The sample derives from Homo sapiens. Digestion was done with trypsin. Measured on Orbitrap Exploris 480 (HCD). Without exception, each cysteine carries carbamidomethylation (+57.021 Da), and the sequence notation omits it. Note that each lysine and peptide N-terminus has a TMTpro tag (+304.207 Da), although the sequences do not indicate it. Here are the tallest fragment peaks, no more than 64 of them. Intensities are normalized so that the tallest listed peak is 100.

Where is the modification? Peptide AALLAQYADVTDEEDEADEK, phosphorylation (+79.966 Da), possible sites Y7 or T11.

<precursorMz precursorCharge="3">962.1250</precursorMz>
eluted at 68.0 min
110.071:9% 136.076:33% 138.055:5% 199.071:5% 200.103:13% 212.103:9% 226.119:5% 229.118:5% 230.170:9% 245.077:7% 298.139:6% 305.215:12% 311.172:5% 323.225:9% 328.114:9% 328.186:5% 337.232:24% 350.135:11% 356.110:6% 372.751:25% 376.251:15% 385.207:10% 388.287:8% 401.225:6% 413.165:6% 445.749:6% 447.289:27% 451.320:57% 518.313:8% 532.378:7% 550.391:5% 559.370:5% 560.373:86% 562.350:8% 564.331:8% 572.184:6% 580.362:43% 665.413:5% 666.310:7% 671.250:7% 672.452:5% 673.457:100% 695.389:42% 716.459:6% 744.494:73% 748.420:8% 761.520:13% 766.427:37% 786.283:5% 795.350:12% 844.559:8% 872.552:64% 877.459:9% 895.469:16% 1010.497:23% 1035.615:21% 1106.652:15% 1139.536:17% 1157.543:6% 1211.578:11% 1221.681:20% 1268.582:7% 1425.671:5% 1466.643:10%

The residue carrying it is T11: AALLAQYADVT[+79.9663]DEEDEADEK. Evidence: b7 at 1035.615, b8 at 1106.652 and b9 at 1221.681. Fits T11. Does not fit Y7.

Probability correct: 99%
Ions assigned: 136.076 imm(Y); 200.103 int. AQ; 245.077 int. DE; 305.215 tag ion; 350.135 int. YAD; 376.251 b1; 447.289 b2; 451.320 y1; 532.378 a3; 560.373 b3; 562.350 y2-H2O; 580.362 y2; 673.457 b4; 695.389 y3; 744.494 b5; 748.420 y4-H2O; 766.427 y4; 844.559 a6; 872.552 b6; 877.459 y5-H2O; 895.469 y5; 1010.497 y6; 1035.615 b7; 1106.652 b8; 1139.536 y7; 1221.681 b9; 1268.582 y8; 1466.643 y10-H3PO4